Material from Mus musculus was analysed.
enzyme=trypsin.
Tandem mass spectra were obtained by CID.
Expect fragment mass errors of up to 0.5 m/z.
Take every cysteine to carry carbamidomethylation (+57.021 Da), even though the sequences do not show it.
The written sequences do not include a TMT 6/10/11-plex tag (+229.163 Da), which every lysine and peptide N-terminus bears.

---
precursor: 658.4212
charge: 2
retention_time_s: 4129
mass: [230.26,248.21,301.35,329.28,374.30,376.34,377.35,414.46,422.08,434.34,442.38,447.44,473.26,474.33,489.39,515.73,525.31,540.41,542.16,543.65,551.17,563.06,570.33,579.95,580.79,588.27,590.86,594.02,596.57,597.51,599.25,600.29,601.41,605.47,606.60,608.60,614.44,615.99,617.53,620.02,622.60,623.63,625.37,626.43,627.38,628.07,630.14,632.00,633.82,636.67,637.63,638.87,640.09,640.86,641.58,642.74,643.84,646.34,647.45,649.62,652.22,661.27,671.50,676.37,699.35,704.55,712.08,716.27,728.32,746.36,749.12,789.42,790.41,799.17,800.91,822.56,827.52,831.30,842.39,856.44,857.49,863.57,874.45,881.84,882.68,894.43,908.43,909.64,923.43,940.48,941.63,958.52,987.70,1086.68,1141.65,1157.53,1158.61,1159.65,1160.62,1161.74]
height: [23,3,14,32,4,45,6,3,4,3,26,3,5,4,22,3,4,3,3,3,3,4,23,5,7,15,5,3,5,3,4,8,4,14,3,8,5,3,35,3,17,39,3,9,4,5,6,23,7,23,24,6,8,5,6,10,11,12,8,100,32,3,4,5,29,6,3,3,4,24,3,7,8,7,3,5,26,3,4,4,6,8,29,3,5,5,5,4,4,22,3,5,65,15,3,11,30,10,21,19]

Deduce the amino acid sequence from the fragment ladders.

Precursor: m/z 658.4212; charge: 2+; neutral mass: 1314.828 Da.

We read the y series from the C-terminus, starting from water plus a proton (19.018):
y1 376.34: +357.32 = K(+229.16)
y2 489.39: +113.05 = L/I
y3 617.53: +128.14 = Q
y4 746.36: +128.83 = E
y5 874.45: +128.09 = Q
y6 987.70: +113.25 = L/I
Remaining mass between the last y ion and MH+: 328.14 = V with the terminal +229.16

From a start of one proton (1.007), the b ions read from the N-terminal end:
b1 329.28: +328.27 = V with the terminal +229.16
b2 442.38: +113.10 = L/I
b3 570.33: +127.95 = Q
b4 699.35: +129.02 = E
b5 827.52: +128.17 = Q
b6 940.48: +112.96 = L/I
From the final b ion to the full peptide (MH+, water subtracted): 357.34 = K(+229.16)

The peptide assignment is VLQEQLK, for which the calculated mass is 1314.828 Da. The mass differences alone cannot distinguish L from I.

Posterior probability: 99%
Fragment ions: y1 (376.34) | y2 (489.39) | y3 (617.53) | y4 (746.36) | y5 (874.45) | y6 (987.70) | b1 (329.28) | b2 (442.38) | b3 (570.33) | b4 (699.35) | b5 (827.52) | b6 (940.48) | y5-H2O (856.44) | y5-NH3 (857.49) | a1 (301.35) | a2 (414.46) | parent-H2O++ (649.62) | y1 13C (377.35) | b6 13C (941.63)